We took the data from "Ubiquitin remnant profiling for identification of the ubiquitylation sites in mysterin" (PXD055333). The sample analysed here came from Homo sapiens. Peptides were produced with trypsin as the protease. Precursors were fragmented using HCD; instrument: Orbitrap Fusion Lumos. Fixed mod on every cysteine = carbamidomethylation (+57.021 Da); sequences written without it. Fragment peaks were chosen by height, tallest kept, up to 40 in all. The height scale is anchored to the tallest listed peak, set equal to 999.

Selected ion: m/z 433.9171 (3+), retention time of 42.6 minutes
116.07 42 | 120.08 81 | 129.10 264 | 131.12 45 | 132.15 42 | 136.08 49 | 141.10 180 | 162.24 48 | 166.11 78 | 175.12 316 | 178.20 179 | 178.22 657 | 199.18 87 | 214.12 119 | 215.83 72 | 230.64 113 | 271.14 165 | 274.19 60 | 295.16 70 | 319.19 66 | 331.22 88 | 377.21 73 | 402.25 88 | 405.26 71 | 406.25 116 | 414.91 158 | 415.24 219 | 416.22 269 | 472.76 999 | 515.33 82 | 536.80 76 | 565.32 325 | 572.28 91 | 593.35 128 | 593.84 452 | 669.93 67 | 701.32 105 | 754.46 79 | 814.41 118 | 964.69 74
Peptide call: LK(+114.04)LLEEERR (prob. 0.99)
Formula: C55H98N18O18
Bond coverage: 7 of 8
Source protein: ATP-binding cassette sub-family F member 1 (ABCF1, Q8NE71)
Protein positions: 388-396
Species: Homo sapiens
Neutral mass: 1298.729 Da
Order not fixed by the main ion series: L4-E5
Ion assignments:
116.07 42 <none> | 120.08 81 <none> | 129.10 264 <none> | 131.12 45 <none> | 132.15 42 <none> | 136.08 49 <none> | 141.10 180 <none> | 162.24 48 <none> | 166.11 78 <y2++> | 175.12 316 <y1> | 178.20 179 <none> | 178.22 657 <none> | 199.18 87 <none> | 214.12 119 <none> | 215.83 72 <none> | 230.64 113 <y3++> | 271.14 165 <none> | 274.19 60 <none> | 295.16 70 <y4++> | 319.19 66 <none> | 331.22 88 <y2> | 377.21 73 <none> | 402.25 88 <none> | 405.26 71 <none> | 406.25 116 <none> | 414.91 158 <none> | 415.24 219 <none> | 416.22 269 <y6++> | 472.76 999 <y7++> | 515.33 82 <none> | 536.80 76 <none> | 565.32 325 <none> | 572.28 91 <y4-NH3> | 593.35 128 <none> | 593.84 452 <y8++> | 669.93 67 <none> | 701.32 105 <y5-NH3> | 754.46 79 <none> | 814.41 118 <y6-NH3> | 964.69 74 <none>